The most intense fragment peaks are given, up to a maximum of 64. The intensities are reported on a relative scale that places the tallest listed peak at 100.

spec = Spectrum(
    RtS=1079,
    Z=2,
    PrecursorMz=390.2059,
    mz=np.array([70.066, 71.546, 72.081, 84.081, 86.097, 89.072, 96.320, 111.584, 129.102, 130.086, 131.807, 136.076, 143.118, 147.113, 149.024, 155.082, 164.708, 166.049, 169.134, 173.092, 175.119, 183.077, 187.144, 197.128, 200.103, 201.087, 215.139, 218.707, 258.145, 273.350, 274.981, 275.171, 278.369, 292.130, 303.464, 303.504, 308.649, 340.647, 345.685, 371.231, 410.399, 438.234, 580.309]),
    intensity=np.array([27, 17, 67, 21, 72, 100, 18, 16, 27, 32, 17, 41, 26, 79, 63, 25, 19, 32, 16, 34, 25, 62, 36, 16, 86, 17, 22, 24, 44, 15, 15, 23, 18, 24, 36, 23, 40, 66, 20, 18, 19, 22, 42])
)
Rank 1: AQAAYQK, highly likely, 95%
Modifications: none; Explained intensity: 33%; Source protein: Stress-induced-phosphoprotein 1 (Stip1, Q9VPN5); Organism: Drosophila melanogaster
Peak assignments:
147.113: y(1)
275.171: y(2)
438.234: y(3)
580.309: y(5)
200.103: b(2)
129.102: y(1)-H2O
130.086: y(1)-NH3
258.145: y(2)-NH3
183.077: b(2)-NH3
84.081: Imm-K-NH3
136.076: Imm-Y

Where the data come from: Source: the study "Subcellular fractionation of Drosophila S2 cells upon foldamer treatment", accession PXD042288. Taxonomy: Drosophila melanogaster. Conditions of this sample: material: cultured cells; medium: Schneider's Drosophila medium; time: 48 h. For digestion, trypsin was used. Fragmentation was carried out by HCD, with Q Exactive HF as the instrument.